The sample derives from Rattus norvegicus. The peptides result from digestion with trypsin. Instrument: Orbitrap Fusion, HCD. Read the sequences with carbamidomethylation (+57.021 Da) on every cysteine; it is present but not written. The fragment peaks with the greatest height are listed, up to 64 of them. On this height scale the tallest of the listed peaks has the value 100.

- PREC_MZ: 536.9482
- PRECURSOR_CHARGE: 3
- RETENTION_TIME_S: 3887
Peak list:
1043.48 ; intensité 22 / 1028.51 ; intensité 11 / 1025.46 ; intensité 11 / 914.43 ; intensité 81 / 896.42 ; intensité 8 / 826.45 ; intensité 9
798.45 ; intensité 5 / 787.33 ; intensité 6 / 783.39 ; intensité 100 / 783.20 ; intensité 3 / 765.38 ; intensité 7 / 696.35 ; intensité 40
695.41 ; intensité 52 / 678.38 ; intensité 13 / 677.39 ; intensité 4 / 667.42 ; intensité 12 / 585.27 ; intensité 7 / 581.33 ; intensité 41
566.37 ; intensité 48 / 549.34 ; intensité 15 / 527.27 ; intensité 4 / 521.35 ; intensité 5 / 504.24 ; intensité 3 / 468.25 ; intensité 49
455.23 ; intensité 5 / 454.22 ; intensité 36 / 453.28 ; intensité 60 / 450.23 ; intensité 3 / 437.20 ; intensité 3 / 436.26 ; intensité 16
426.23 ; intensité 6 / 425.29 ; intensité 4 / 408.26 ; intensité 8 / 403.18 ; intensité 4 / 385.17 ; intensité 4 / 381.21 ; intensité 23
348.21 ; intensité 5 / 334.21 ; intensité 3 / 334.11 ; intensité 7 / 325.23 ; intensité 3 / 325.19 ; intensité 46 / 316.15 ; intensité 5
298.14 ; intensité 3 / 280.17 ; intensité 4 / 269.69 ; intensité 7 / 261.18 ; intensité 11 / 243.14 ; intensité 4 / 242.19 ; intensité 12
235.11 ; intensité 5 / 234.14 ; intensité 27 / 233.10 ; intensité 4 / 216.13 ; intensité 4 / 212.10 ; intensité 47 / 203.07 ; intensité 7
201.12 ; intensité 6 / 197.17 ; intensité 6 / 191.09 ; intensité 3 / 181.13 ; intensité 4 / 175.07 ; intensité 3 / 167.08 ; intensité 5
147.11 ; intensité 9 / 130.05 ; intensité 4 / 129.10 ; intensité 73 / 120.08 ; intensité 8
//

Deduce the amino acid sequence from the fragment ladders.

Precursor at m/z 536.9482 and 3+, hence neutral mass 1607.823 Da.

Here is the y series, read from the C-terminus and starting from water plus a proton (19.018):
y1 147.11: +128.09 = K
y2 234.14: +87.03 = S
y3 381.21: +147.07 = F
y4 468.25: +87.04 = S
y5 581.33: +113.08 = L/I
y6 696.35: +115.02 = D
y7 783.39: +87.04 = S
y8 914.43: +131.04 = M
y9 1043.48: +129.05 = E
Difference between MH+ and the last y ion: 565.35 = residues left unassigned

Series: b; read from: N-terminus; start: a proton (1.007):
b2 242.19: +241.18 = a gap that may be K + L/I (this step gives no order)
b4 453.28: +211.09 = a gap that may be N + P (this step gives no order)
b5 566.37: +113.09 = L/I
b6 695.41: +129.04 = E
b7 826.45: +131.04 = M
b9 1028.51: +202.06 = a gap that may be A + M, or D + S (this step gives no order)

What the steps support is {241.18}{211.09}LEMSDLSFSK; they leave the rest open. Any L could be I.

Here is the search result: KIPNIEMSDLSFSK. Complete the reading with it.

The gap of 241.18 is KI, calculated 241.179.
The gap of 211.09 is PN, calculated 211.096.
Peptide mass: 1607.823 Da (calculated).

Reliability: secure, 99%
Identified fragments: 120.08 F immonium, 129.10 y1-18, 147.11 y1, 175.07 internal-SD-28, 201.12 internal-LS, 203.07 internal-SD, 212.10 internal-PN, 216.13 y2-18, 234.14 y2, 235.11 internal-SF, 242.19 b2, 243.14 internal-IE, 298.14 internal-SDL-18, 316.15 internal-SDL, 325.19 internal-IPN, 334.11 internal-MSD, 348.21 b6^2+, 381.21 y3, 403.18 internal-SDLS, 425.29 a4, 436.26 b4-17, 450.23 y4-18, 453.28 b4, 468.25 y4, 549.34 b5-17, 566.37 b5, 581.33 y5, 585.27 internal-PNIEM, 667.42 a6, 677.39 b6-18, 678.38 b6-17, 695.41 b6, 696.35 y6, 765.38 y7-18, 783.39 y7, 826.45 b7, 896.42 y8-18, 914.43 y8, 1025.46 y9-18, 1028.51 b9, 1043.48 y9